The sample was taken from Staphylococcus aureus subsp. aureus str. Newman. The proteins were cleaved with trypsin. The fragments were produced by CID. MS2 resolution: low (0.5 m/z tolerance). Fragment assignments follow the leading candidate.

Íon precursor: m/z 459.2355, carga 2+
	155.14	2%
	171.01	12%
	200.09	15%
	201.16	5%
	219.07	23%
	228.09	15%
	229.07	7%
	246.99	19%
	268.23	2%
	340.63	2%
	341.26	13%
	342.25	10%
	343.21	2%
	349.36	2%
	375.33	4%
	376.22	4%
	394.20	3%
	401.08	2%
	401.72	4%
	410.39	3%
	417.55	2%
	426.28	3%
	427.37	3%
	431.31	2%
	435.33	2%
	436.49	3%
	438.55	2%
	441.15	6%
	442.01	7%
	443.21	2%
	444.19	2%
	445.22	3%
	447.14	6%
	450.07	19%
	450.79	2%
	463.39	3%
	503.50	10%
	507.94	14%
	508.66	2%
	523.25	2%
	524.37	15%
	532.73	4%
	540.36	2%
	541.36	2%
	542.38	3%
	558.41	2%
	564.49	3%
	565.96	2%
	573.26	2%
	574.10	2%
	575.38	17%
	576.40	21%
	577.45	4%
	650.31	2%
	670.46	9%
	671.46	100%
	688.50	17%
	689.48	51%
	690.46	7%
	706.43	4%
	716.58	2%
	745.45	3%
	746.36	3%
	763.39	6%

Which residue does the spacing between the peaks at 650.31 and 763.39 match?
Peak-to-peak difference 113.08; matches leucine or isoleucine (L/I), residue mass 113.08.

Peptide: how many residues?
Residue count: 8.

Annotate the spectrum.
155.14: y1 | 219.07: a2 | 246.99: b2 | 268.23: y2 | 376.22: b3-H2O | 394.20: b3 | 401.72: y7++ | 410.39: y4 | 450.07: prec-H2O++ | 524.37: y5 | 650.31: b6 | 671.46: y6 | 745.45: b7-H2O | 746.36: b7-NH3 | 763.39: b7

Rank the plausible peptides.
DMFNAAIK[+8.0142] [very strong]

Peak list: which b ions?
b2, b3, b6 and b7.